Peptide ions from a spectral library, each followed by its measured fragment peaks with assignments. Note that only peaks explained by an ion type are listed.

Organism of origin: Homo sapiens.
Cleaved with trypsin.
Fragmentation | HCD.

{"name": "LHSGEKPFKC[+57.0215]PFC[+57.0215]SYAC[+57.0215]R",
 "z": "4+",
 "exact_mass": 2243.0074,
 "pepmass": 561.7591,
 "peaks": [[102.055, 118, "Imm-E"], [110.071, 448, "Imm-H"], [120.081, 288, "Imm-F"], [133.043, 317, "Imm-C(cam)"], [136.075, 397, "Imm-Y"], [175.119, 144, "y1+"], [223.155, 228, "a2+"], [251.149, 966, "b2+"], [335.147, 163, "y2+"], [406.186, 593, "y3+"], [524.246, 158, "b5+"], [569.247, 504, "y4+"], [656.279, 999, "y5+"], [665.289, 191, "y16+++"], [796.846, 187, "y12++"], [816.308, 677, "y6+"], [1060.427, 179, "y8+"]]}
Conf.: 99%

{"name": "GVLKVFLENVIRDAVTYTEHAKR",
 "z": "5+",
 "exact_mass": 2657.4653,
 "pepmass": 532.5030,
 "peaks": [[102.055, 104, "Imm-E"], [110.071, 47, "Imm-H"], [120.081, 155, "Imm-F"], [129.102, 999, "a2+"], [136.075, 155, "Imm-Y"], [157.097, 132, "b2+"], [175.119, 114, "y1+"], [201.123, 17, "internal-VT"], [219.149, 57, "internal-VF-CO"], [233.164, 36, "internal-FL-CO"], [237.123, 53, "internal-TY-CO"], [242.186, 129, "a3+"], [247.143, 50, "internal-VF"], [256.156, 62, "y4++"], [261.159, 17, "internal-FL"], [265.117, 21, "internal-TY"], [303.214, 21, "y2+"], [320.680, 19, "y5++"], [341.253, 40, "internal-VLK"], [371.203, 71, "y6++"], [374.250, 56, "y3+"], [452.735, 62, "y7++"], [488.322, 18, "internal-LKVF"], [497.344, 62, "b5+"], [503.258, 67, "y8++"], [511.309, 102, "y4+"], [520.614, 83, "y13+++"], [553.636, 23, "y14+++"], [553.971, 30, "y14+++ 13C"], [591.651, 129, "y15+++"], [616.417, 16, "a6+"], [634.664, 84, "y16+++"], [640.350, 58, "y5+"], [644.411, 129, "b6+"], [672.358, 24, "y17+++"], [721.380, 27, "y18+++"], [721.716, 48, "y18+++ 13C"], [741.398, 85, "y6+"], [754.404, 44, "y19+++"], [757.497, 62, "b7+"], [780.410, 23, "y13++"], [886.537, 23, "b8+"], [904.462, 50, "y7+"], [951.488, 24, "y16++"], [1005.509, 41, "y8+"], [1008.041, 28, "y17++"]]}
Conf.: 99%

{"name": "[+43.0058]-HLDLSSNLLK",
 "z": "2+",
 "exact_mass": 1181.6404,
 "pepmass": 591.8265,
 "peaks": [[129.102, 611, "y1-H2O+"], [130.086, 452, "y1-NH3+"], [147.113, 832, "y1+"], [153.077, 966, "a1+"], [181.072, 999, "b1+"], [201.124, 94, "internal-LS"], [202.082, 94, "internal-SN"], [229.119, 87, "internal-LD"], [242.187, 93, "y2-H2O+"], [260.197, 500, "y2+"], [289.114, 152, "internal-SSN"], [294.157, 244, "b2+"], [315.167, 96, "internal-SNL"], [316.151, 95, "internal-DLS"], [373.281, 126, "y3+"], [402.198, 242, "internal-LSSN"], [409.184, 166, "b3+"], [487.326, 120, "y4+"], [522.269, 107, "b4+"], [574.356, 170, "y5+"], [661.388, 277, "y6+"], [774.472, 344, "y7+"], [792.361, 112, "b7-H2O+"], [793.348, 267, "b7-NH3+"], [810.374, 123, "b7+"], [889.499, 599, "y8+"], [906.429, 118, "b8-NH3+"], [1002.584, 409, "y9+"]]}
Conf.: 99%